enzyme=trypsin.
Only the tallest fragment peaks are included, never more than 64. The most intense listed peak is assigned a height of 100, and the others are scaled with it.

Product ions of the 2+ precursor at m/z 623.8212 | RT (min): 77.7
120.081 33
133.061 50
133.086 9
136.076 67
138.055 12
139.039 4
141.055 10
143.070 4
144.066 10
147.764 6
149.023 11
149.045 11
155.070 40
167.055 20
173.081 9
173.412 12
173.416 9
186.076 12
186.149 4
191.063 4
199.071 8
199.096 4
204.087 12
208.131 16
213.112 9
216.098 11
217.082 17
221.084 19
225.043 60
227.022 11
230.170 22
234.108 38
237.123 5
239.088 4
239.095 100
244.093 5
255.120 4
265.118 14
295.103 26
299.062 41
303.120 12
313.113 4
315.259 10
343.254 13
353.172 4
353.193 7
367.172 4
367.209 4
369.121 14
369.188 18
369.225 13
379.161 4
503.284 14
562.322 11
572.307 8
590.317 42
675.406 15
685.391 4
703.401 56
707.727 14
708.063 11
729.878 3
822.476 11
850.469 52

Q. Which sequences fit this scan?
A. [+229.1629]-LC[+57.0215]SLFYTN
How sure: confident, 99%
Could also be: -

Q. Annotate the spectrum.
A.
mz,ion
120.081,F immonium
133.061,y1
136.076,Y immonium
216.098,y2-H2O
217.082,y2-NH3
230.170,cleaved tag
234.108,y2
315.259,a1
343.254,b1
379.161,y3-H2O
503.284,b2
562.322,a3
572.307,b3-H2O
590.317,b3
675.406,a4
685.391,b4-H2O
703.401,b4
822.476,a5
850.469,b5

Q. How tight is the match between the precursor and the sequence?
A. A theoretical m/z of 623.8206 puts the error at +1.0 ppm.

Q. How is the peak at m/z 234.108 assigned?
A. m/z 234.108 is assigned as y2, that is, the last 2 residues (TN), charge 1+.